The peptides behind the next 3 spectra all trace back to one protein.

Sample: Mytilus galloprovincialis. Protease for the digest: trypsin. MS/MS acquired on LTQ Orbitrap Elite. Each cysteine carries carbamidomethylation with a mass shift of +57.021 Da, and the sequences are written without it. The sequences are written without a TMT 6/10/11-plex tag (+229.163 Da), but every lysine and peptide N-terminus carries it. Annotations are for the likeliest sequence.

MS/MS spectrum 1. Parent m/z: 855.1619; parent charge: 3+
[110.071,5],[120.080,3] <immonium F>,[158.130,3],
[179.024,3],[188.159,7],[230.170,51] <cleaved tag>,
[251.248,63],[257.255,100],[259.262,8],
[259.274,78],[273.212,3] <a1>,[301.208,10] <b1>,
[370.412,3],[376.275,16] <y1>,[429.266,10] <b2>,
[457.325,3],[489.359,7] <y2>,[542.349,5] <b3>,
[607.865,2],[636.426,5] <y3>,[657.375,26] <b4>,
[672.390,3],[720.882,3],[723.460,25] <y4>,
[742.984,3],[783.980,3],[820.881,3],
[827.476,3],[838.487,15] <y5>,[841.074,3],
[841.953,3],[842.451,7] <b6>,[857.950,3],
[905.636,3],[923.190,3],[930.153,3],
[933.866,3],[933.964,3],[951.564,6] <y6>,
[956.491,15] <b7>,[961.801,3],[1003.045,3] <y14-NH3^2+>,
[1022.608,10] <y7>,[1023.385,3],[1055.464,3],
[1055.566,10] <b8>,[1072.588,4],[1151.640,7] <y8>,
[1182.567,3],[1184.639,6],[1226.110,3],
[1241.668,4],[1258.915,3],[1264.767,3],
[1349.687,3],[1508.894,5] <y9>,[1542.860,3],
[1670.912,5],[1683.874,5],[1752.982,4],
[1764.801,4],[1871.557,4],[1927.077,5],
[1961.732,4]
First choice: AQLDANNVKEAIDSFIK, very strong

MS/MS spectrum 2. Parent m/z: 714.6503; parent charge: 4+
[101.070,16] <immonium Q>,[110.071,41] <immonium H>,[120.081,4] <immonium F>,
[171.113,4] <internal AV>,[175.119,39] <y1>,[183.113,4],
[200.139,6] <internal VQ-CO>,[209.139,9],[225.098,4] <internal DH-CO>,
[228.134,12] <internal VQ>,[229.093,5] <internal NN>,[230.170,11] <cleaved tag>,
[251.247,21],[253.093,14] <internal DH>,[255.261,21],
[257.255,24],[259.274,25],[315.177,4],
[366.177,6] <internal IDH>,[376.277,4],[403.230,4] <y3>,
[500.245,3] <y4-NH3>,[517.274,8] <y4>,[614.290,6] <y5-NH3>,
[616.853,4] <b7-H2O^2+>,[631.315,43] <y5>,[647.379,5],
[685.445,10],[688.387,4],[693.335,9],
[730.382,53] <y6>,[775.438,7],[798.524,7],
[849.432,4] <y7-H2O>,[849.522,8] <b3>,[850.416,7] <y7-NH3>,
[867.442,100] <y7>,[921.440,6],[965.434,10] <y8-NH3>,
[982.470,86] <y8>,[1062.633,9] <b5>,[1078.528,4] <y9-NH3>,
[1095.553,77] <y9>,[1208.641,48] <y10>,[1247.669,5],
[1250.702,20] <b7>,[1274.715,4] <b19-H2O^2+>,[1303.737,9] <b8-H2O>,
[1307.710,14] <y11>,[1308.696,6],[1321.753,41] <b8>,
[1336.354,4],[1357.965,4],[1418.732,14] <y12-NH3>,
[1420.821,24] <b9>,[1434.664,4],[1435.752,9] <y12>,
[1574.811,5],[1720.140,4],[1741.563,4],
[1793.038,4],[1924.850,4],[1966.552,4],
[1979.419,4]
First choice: KFDVNTSAVQVLIDHVNNLDR, very strong

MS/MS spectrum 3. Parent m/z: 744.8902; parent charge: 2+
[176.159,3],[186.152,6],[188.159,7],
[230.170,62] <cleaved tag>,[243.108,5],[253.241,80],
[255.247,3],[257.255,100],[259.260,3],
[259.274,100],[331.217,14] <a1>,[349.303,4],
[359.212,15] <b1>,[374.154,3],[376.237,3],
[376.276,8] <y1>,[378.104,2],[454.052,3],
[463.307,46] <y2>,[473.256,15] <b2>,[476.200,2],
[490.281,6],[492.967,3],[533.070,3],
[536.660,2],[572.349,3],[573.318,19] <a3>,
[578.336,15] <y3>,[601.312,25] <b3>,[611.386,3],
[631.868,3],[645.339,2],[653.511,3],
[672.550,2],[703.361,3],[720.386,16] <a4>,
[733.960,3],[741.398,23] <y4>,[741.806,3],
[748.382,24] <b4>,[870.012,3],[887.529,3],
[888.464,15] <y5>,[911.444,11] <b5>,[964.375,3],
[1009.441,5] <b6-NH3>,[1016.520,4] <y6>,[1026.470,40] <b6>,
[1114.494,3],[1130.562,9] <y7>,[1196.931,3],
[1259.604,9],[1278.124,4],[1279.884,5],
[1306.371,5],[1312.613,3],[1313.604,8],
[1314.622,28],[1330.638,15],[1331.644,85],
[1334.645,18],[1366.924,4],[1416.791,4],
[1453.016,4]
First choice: ENQFYDSK, very strong

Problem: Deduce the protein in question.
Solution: Clathrin heavy chain (MGAL_10B026917, A0A8B6GYC9).